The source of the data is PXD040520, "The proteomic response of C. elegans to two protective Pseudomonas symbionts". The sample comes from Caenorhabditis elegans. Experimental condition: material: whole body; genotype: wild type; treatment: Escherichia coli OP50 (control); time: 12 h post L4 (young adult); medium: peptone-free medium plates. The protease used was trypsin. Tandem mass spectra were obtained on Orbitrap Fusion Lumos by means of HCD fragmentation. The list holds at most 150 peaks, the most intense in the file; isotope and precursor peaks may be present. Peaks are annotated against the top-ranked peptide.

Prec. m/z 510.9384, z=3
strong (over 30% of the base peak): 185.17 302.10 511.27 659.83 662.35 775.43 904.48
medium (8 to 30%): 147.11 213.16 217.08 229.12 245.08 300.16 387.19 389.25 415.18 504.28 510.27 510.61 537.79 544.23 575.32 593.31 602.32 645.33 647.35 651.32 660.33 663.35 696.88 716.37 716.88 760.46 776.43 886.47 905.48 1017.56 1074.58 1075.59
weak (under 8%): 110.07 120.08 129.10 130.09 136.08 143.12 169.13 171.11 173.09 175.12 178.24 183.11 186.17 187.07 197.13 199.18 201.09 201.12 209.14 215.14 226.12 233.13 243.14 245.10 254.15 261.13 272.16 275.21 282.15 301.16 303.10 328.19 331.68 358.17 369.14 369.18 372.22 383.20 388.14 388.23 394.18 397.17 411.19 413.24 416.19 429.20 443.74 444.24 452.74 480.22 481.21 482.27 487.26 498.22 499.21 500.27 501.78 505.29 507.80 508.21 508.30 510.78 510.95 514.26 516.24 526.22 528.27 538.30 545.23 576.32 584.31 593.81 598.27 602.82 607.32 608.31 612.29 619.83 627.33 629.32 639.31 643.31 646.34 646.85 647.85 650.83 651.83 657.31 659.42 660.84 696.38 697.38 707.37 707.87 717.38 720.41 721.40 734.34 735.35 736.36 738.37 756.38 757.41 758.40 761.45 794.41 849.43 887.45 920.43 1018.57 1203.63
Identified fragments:
147.11: y1 +K
275.21: y2 +K
389.25: y3 +N
504.28: y4 +D
575.32: y5 +A
662.35: y6 +S
331.68: y6^2+
775.43: y7 +I
904.48: y8 +E
452.74: y8^2+
1017.56: y9 +L
1074.58: y10 +G
537.79: y10^2+
1203.63: y11 +E
602.32: y11^2+
659.83: y12^2+ +D
716.37: y13^2+ +L
213.16: b2 +VL
328.19: b3 +D
514.26: b5 +EG
756.38: b7 +LE
129.10: y1-H2O
130.09: y1-NH3
372.22: y3-NH3
487.26: y4-NH3
645.33: y6-NH3
886.47: y8-H2O
887.45: y8-NH3
443.74: y8-H2O^2+
500.27: y9-H2O^2+
593.31: y11-H2O^2+
650.83: y12-H2O^2+
651.32: y12-NH3^2+
707.37: y13-H2O^2+
738.37: b7-H2O
185.17: a2
143.12: int. GL-CO
171.11: int. GL
183.11: int. IS-H2O
187.07: int. EG
201.12: int. IS
217.08: int. DE-CO
229.12: int. LD
245.08: int. DE
254.15: int. ISA-H2O
272.16: int. ISA
282.15: int. EGL-H2O
300.16: int. EGL
302.10: int. DEG
387.19: int. ISAD
413.24: int. GLEI
415.18: int. LDEG
429.20: int. EGLE
186.17: a2 M+1
301.16: int. EGL M+1
303.10: int. DEG M+1
416.19: int. LDEG M+1
444.24: y8-H2O^2+ M+1
538.30: y10^2+ M+1
576.32: y5 M+1
593.81: y11-H2O^2+ M+1
602.82: y11^2+ M+1
651.83: y12-NH3^2+ M+1
660.33: y12^2+ M+1
660.84: y12^2+ M+2
663.35: y6 M+1
707.87: y13-H2O^2+ M+1
716.88: y13^2+ M+1
717.38: y13^2+ M+2
776.43: y7 M+1
905.48: y8 M+1
1018.57: y9 M+1
1075.59: y10 M+1
Call: VLDEGLEISADNKK, probability 99%
PTMs: none
Formula: C65H111N17O25
Mass error: -0.2 ppm
Matched intensity: 71%
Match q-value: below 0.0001
Neutral mass: 1529.793 Da
Residues whose order the peaks leave open: none